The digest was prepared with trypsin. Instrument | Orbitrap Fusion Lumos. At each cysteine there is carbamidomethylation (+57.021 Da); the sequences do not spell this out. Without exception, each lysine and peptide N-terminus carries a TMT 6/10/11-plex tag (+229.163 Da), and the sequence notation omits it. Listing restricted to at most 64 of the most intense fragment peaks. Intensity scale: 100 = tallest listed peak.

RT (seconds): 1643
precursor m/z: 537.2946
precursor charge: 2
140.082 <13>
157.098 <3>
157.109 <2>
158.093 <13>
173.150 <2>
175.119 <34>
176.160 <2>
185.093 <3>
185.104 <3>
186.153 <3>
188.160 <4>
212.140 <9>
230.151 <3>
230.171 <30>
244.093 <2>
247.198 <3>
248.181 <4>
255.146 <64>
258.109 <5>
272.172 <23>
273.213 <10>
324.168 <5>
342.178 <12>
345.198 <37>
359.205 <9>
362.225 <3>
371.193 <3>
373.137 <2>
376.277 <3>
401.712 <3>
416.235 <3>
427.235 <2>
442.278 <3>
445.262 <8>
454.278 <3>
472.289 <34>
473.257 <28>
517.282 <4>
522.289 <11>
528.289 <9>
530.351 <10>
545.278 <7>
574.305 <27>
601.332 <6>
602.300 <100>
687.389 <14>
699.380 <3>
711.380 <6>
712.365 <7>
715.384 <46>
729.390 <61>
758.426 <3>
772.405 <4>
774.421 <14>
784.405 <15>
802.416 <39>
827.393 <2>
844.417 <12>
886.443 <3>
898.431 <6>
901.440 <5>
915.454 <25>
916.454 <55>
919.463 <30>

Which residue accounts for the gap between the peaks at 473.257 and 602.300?
Gap: 129.043 | Match: glutamate (E) | Residue mass: 129.043

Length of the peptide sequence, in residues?
The peptide has 7 residues.

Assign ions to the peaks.
602.300 [b3], 255.146 [y2-NH3], 729.390 [y6], 715.384 [b4], 802.416 [b5], 345.198 [b1], 472.289 [y4], 175.119 [y1], 230.171 [whole tag], 473.257 [b2], 574.305 [a3], 272.172 [y2], 784.405 [b5-H2O], 687.389 [a4], 774.421 [a5], 158.093 [y1-NH3], 342.178 [y3-NH3], 359.205 [y3], 528.289 [parent-H2O++], 445.262 [a2], 712.365 [y6-NH3], 601.332 [y5], 711.380 [y6-H2O], 258.109 [internal QE], 371.193 [internal QEL], 185.093 [internal SP], 454.278 [y4-H2O], 157.098 [internal SP-CO], 157.109 [y1-H2O]

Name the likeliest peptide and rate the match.
DQELSPR, high, 99%

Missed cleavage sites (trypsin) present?
Count: 0.

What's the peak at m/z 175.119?
The ion at m/z 175.119 is y1, corresponding to the last residue (R), charge 1+.

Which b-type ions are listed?
b1, b2, b3, b4 and b5.

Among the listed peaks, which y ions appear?
y1, y2, y3, y4, y5 and y6.